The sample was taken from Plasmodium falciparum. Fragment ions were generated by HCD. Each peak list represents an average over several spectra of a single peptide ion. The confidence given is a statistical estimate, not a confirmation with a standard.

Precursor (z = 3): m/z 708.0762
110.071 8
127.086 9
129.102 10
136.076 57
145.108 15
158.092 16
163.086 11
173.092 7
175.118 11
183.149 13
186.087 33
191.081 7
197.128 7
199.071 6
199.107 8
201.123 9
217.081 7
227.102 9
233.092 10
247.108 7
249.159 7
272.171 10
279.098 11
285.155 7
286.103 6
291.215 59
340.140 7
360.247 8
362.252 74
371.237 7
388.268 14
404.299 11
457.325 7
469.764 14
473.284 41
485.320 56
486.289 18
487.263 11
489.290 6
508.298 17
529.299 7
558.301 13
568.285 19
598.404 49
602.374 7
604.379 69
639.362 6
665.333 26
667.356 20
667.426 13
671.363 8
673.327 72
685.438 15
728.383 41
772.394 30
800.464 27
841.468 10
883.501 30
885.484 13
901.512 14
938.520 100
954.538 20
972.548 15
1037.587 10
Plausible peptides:
- (+144.10)-VLQLSDTAIVPIGYHVPR: 0.99
Calculated monoisotopic mass: 2121.2068 Da
Bond coverage: 15 of 17
Residues whose order the peaks leave open: V1-Q3
Fragment assignments: y1 at 175.118; y2 at 272.171; y3 at 371.237; y4 at 508.298; y5 at 671.363; y6 at 728.383; y7 at 841.468; y8 at 938.520; y8++ at 469.764; y9 at 1037.587; b3 at 485.320; b4 at 598.404; b5 at 685.438; b6 at 800.464; b7 at 901.512; b8 at 972.548; y1-NH3 at 158.092; b5-H2O at 667.426; b8-H2O at 954.538; a3 at 457.325; TA internal at 173.092; VP internal at 197.128; DT-H2O internal at 199.071; LS internal at 201.123; DT internal at 217.081; PIGYH internal at 568.285; PIGYHV internal at 667.356; Imm-H at 110.071; Imm-Y at 136.076; tag ion at 145.108